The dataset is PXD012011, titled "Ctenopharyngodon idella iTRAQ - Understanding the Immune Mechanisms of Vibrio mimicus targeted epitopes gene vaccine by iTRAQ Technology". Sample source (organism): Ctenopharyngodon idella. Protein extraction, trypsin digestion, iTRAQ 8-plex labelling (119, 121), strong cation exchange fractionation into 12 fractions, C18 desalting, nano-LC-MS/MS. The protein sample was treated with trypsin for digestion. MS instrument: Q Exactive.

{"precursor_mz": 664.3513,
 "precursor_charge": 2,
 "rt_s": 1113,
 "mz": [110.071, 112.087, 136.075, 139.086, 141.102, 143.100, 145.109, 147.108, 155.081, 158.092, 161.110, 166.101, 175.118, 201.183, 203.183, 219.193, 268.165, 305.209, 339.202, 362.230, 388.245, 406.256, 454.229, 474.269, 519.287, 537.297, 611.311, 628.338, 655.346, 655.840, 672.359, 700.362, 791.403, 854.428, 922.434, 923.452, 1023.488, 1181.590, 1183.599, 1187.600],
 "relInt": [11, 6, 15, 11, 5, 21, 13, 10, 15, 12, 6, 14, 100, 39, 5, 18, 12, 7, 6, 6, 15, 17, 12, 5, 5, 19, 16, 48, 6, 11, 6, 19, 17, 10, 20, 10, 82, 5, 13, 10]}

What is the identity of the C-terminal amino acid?
Arginine (R)

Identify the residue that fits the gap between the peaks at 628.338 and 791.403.
Between the peaks lies a gap of 163.065, matching tyrosine (Y), for which the residue mass is 163.063.

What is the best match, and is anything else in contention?
[+304.2054]-TMYPGIADR
How sure: 0.99

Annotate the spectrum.
175.118 y1+, 628.338 y6+, 922.434 y8+, 537.297 b2+, 700.362 b3+, 791.403 y7+, 406.256 b1+, 611.311 y6-NH3+, 136.075 imm Y, 155.081 internal PG, 268.165 internal PGI, 158.092 y1-NH3+, 454.229 internal PGIAD, 655.840 prec-NH3++, 854.428 b5+, 305.209 whole tag, 339.202 internal PGIA, 672.359 a3+, 112.087 imm R-NH3, 655.346 prec-H2O++, 474.269 y4+, 519.287 b2-H2O+

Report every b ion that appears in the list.
b1, b2, b3 and b5.

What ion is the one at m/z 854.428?
The peak at m/z 854.428 is b5+: the first 5 residues (TMYPG), charge 1+.

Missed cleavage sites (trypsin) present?
No, none.